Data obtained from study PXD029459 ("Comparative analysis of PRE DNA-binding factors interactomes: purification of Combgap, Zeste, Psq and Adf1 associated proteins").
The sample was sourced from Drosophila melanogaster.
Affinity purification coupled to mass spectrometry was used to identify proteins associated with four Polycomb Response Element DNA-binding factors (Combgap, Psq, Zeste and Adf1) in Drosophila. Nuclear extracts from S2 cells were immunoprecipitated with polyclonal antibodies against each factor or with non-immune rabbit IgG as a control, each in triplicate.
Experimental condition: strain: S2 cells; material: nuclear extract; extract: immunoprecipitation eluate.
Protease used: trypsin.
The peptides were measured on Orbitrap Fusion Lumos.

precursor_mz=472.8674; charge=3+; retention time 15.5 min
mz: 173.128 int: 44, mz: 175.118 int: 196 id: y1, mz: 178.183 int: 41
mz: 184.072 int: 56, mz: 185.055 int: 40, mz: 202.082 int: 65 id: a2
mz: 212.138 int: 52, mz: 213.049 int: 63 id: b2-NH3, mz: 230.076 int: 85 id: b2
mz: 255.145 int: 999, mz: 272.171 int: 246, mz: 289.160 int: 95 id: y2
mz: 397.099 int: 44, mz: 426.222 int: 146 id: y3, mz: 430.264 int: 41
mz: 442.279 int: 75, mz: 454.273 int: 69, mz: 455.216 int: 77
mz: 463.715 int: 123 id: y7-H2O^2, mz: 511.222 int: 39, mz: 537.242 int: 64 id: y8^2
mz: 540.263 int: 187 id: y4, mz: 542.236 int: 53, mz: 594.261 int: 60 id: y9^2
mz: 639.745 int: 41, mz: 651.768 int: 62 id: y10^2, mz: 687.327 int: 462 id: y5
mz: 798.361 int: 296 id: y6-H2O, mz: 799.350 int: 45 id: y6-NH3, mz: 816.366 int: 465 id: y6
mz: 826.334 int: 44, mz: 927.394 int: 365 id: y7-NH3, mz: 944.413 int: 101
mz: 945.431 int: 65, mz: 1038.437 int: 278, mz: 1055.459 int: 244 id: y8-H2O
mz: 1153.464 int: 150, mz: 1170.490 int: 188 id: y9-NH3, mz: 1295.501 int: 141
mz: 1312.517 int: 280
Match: NDNEQEFNHNR [high]
Modified residues: none | Chemical formula: C56H81N21O23 | Theoretical neutral mass: 1415.5814 Da | Bond coverage: 9 of 10